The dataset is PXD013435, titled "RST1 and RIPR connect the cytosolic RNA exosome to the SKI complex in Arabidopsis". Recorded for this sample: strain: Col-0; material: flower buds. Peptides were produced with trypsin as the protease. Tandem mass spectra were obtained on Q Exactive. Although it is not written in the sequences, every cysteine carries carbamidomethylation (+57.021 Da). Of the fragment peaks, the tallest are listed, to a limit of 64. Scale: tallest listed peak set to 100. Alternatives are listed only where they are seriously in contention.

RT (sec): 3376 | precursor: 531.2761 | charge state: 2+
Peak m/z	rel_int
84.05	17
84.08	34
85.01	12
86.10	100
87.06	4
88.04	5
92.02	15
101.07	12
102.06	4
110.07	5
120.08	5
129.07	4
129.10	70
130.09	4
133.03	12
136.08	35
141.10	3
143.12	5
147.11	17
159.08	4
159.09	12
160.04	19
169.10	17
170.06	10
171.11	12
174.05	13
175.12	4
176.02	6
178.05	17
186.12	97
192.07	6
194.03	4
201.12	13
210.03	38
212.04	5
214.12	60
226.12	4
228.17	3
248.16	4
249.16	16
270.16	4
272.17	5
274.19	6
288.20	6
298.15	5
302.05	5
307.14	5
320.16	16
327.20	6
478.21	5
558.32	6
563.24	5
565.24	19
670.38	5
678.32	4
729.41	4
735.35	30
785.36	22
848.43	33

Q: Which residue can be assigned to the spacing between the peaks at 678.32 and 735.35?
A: With a residue mass of 57.02, glycine (G) matches the gap of 57.03.

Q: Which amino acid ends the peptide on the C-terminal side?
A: Cysteine, i.e. C.

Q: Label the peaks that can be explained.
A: y2 +KC 307.14, y4 +GN 478.21, y5 +S 565.24, y6 +L 678.32, y7 +G 735.35, y8 +I 848.43, b2 +NV 214.12, b3 +I 327.20, a1 87.06, a2 186.12, Imm-K-NH3 84.08, Imm-L/I 86.10

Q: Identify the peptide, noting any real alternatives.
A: NVIGLSGNKC
How sure: very strong, 99%

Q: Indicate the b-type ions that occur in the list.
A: b2 and b3.

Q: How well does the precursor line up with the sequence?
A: Calculated m/z 531.2740 implies an error of +3.9 ppm.